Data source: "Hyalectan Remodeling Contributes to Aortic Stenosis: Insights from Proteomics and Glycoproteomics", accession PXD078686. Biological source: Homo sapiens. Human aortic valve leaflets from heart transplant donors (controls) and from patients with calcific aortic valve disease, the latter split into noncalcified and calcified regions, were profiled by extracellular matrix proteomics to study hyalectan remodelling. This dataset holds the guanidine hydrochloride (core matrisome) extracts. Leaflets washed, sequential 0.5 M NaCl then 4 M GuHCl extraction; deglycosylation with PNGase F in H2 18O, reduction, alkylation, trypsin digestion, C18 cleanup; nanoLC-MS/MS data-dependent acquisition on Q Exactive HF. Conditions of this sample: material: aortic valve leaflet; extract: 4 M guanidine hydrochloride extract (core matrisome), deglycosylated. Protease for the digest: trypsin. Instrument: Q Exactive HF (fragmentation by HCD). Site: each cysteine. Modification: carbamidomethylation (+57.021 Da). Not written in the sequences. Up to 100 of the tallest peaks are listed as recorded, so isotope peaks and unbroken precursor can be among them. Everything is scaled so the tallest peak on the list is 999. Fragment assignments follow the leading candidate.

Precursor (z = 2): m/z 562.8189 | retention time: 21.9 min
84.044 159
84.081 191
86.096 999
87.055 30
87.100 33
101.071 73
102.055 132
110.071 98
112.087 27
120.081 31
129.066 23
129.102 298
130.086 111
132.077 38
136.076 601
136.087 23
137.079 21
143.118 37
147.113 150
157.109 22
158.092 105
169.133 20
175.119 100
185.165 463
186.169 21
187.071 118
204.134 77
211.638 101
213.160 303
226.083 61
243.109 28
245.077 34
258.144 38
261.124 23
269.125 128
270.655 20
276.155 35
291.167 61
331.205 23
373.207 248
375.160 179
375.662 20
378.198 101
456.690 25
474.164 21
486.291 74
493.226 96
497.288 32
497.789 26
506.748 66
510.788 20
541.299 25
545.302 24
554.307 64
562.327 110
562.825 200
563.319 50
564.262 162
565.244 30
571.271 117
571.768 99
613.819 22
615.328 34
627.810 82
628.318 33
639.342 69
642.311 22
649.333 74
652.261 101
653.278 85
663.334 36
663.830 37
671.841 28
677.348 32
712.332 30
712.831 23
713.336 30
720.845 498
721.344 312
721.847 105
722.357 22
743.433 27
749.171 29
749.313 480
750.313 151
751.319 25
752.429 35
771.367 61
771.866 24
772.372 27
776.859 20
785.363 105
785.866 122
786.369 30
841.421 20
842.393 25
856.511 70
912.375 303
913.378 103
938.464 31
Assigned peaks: 84.044: imm. E-H2O; 84.081: imm. K-NH3; 86.096: imm. L/I; 87.055: imm. N; 87.100: imm. L/I+i; 101.071: imm. Q; 102.055: imm. E; 129.102: y(1)-H2O; 130.086: y(1)-NH3; 147.113: y(1); 258.144: y(2)-H2O; 269.125: b(2); 276.155: y(2); 373.207: y(3); 486.291: y(4); 554.307: parent-NH3²⁺; 615.328: y(5); 639.342: b(5); 743.433: y(6); 752.429: b(6); 856.511: y(7)
Candidate: (+26.02)-NQLKELPEK
How sure: highly likely
Modifications: an acetaldehyde adduct on the N-terminus | Precursor error: -0.4 ppm | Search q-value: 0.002 | Source protein: Decorin (DCN, P07585) | Position in protein: 139-147 | Organism: Homo sapiens | Observed mass: 1123.623 Da | Order not fixed by the main ion series: N1-Q2